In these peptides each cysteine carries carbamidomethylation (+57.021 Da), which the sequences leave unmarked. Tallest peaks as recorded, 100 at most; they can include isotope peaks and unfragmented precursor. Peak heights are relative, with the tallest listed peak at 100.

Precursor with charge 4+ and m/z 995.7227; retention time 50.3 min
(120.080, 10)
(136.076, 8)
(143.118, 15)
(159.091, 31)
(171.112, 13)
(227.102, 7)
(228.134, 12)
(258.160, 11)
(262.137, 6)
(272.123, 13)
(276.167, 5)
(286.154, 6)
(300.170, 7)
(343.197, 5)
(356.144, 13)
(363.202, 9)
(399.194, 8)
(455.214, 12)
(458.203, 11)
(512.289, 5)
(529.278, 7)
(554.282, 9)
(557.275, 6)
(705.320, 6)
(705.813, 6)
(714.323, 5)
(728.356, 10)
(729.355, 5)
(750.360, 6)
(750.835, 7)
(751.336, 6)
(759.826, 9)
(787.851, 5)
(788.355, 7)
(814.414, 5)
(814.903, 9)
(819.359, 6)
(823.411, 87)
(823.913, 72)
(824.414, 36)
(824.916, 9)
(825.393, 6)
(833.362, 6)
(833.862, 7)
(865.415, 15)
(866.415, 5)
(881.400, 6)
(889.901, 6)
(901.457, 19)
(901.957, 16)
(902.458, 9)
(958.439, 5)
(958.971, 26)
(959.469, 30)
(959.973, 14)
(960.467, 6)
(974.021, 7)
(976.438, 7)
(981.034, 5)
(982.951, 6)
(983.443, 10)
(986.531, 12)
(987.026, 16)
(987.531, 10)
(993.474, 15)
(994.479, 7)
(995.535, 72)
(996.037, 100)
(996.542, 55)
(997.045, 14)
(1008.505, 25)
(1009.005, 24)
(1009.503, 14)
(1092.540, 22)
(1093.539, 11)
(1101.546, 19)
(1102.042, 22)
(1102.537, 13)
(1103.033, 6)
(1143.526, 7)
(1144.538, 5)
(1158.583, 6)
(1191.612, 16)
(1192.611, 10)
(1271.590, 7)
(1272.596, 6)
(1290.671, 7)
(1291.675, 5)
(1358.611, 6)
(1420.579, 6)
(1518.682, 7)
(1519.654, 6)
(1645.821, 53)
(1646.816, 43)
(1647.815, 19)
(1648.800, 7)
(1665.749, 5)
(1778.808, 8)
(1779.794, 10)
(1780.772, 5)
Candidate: VAGYGMIEHGQQSCFLWVDGVPEEVVVQHSELHDK
Estimated confidence: 99%
PTMs: only the fixed ones
Molecular formula: C176H263N47O55S2
Calculated mass: 3978.8669 Da
Precursor mass error: -1.3 ppm
Intensity explained: 69%
Cleavages seen: 22 of 34
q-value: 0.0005
Protein match: Oxaloacetate decarboxylase alpha subunit (lpg0466, Q5ZYA6)
Residues: 485-519
Taxon: Legionella pneumophila
Observed mass: 3978.862 Da
What each peak is:
262.137,y2
399.194,y3
512.289,y4
728.356,y6
865.415,y7
993.474,y8
1092.540,y9
1191.612,y10
1290.671,y11
1645.821,y14
823.411,y14 2+
901.457,y16 2+
958.971,y17 2+
1008.505,y18 2+
1101.546,y19 2+
171.112,b2
228.134,b3
958.439,b9
1143.526,b11
1271.590,b12
1358.611,b13
759.826,b14 2+
833.362,b15 2+
1778.808,b16
889.901,b16 2+
982.951,b17 2+
976.438,y8-NH3
814.414,y14-H2O 2+
814.903,y14-NH3 2+
881.400,b16-NH3 2+
143.118,a2
227.102,internal PE
258.160,internal WV-CO
272.123,internal VDG
286.154,internal WV
300.170,internal LW
356.144,internal PEE
455.214,internal VPEE
458.203,internal WVDG
554.282,internal PEEVV
120.080,imm. F
136.076,imm. Y
159.091,imm. W
729.355,y6 isotope
823.913,y14 2+ isotope
824.414,y14 2+ 2nd isotope
824.916,y14 2+ 3rd isotope
833.862,b15 2+ isotope
866.415,y7 isotope
901.957,y16 2+ isotope
902.458,y16 2+ 2nd isotope
959.469,y17 2+ isotope
959.973,y17 2+ 2nd isotope
960.467,y17 2+ 3rd isotope
994.479,y8 isotope
1009.005,y18 2+ isotope
1009.503,y18 2+ 2nd isotope
1093.539,y9 isotope
1102.042,y19 2+ isotope
1102.537,y19 2+ 2nd isotope
1103.033,y19 2+ 3rd isotope
1144.538,b11 isotope
1192.611,y10 isotope
1272.596,b12 isotope
1291.675,y11 isotope
1646.816,y14 isotope
1647.815,y14 2nd isotope

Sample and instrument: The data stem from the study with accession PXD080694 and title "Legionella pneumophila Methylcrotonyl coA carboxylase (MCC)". The study's record names Legionella pneumophila subsp. pneumophila and Legionella pneumophila subsp. pneumophila str. Philadelphia 1. Experimental condition: strain: Philadelphia 1 (ATCC 33152); extract: StrepXT affinity purification, SDS-PAGE gel band. Protease used: trypsin. Acquired on Orbitrap Exploris 240.